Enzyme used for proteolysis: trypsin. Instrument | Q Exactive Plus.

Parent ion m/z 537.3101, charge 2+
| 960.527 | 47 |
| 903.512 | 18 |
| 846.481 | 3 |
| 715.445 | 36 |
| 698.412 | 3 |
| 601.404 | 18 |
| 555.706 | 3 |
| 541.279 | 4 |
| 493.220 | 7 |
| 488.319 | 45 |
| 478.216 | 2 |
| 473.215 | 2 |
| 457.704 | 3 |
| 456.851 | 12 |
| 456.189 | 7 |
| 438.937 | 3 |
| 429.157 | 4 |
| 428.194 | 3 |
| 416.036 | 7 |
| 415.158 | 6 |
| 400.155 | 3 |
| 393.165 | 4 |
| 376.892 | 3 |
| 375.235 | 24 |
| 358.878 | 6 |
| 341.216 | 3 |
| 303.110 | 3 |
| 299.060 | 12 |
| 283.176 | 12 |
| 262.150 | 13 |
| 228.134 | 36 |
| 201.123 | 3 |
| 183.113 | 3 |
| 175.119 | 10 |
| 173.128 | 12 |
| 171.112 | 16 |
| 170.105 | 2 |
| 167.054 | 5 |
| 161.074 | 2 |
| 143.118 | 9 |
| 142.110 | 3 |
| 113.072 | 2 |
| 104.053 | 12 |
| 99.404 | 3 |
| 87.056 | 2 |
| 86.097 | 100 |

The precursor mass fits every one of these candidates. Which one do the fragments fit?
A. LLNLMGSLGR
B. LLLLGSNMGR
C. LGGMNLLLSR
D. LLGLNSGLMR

C

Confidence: 99%
Peak assignments:
y1 175.119
y2 262.150
y3 375.235
y4 488.319
y5 601.404
y6 715.445
y7 846.481
y8 903.512
y9 960.527
b2 171.112
b3 228.134
b5 473.215
y6-NH3 698.412
b5-NH3 456.189
a2 143.118
internal LS-CO 173.128
internal LS-H2O 183.113
internal LS 201.123
internal GMN 303.110
internal NLL 341.216
L/I immonium 86.097
N immonium 87.056
M immonium 104.053